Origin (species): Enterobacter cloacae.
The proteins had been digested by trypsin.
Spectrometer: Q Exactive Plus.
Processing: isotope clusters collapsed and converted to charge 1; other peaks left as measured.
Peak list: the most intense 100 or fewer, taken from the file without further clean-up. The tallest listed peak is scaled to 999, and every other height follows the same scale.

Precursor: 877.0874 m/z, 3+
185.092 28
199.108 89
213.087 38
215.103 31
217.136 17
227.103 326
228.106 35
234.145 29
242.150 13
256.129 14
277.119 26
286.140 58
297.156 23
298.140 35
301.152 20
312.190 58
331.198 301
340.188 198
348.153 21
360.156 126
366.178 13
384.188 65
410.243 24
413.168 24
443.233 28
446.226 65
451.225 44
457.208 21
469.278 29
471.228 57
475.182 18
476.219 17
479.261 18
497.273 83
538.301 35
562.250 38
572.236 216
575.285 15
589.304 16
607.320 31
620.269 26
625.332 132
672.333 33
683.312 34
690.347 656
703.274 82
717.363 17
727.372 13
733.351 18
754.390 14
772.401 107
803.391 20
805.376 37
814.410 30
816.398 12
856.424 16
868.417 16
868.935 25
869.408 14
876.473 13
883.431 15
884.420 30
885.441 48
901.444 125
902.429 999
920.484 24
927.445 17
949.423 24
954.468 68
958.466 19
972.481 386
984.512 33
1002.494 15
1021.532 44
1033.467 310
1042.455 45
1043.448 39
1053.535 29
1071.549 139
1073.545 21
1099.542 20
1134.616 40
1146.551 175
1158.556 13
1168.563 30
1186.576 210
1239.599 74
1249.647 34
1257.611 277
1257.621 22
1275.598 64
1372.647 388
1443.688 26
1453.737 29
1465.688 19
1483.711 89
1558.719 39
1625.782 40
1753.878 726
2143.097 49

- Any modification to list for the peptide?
  No, none.

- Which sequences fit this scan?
  SPAGAIQFEAVDAPEIMPDPFDPSK
Posterior probability: 98%

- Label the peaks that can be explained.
  185.092 is b2 | 199.108 is int PE-CO | 213.087 is int PD | 215.103 is y4-NH3²⁺ | 227.103 is int PE | 228.106 is int PE 13C | 234.145 is y2 | 242.150 is int IQ | 256.129 is b3 | 277.119 is int FE | 286.140 is int AVD | 297.156 is int PAGA | 298.140 is int APE | 331.198 is y3 | 340.188 is int PEI | 348.153 is int FEA | 360.156 is int DPF | 366.178 is b5-H2O | 384.188 is b5 | 410.243 is int PAGAI | 413.168 is int DAPE | 446.226 is y4 | 457.208 is int PDPF | 469.278 is a6 | 471.228 is int PEIM | 475.182 is int DPFD | 479.261 is b6-H2O | 497.273 is b6 | 538.301 is int PAGAIQ | 572.236 is int PDPFD | 575.285 is y5-H2O | 607.320 is b7-H2O | 625.332 is b7 | 672.333 is y6-H2O | 683.312 is int PEIMPD | 690.347 is y6 | 754.390 is b8-H2O | 772.401 is b8 | 805.376 is y7 | 883.431 is b9-H2O | 884.420 is b9-NH3 | 901.444 is b9 | 902.429 is y8 | 954.468 is b10-H2O | 972.481 is b10 | 1033.467 is y9 | 1053.535 is b11-H2O | 1071.549 is b11 | 1146.551 is y10 | 1168.563 is b12-H2O | 1186.576 is b12 | 1239.599 is b13-H2O | 1257.611 is b13 | 1275.598 is y11 | 1372.647 is y12 | 1443.688 is y13 | 1465.688 is b15-H2O | 1483.711 is b15 | 1558.719 is y14

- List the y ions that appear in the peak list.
  y2, y3, y4, y6, y7, y8, y9, y10, y11, y12, y13 and y14.

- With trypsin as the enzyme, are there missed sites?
  No missed cleavages.

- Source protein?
  Catalase-peroxidase (katG, A0AAW6S0H9), residues 343 to 367.

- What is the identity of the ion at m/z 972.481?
  mz=972.481; ion=b10; description=the first 10 residues (SPAGAIQFEA), charge 1+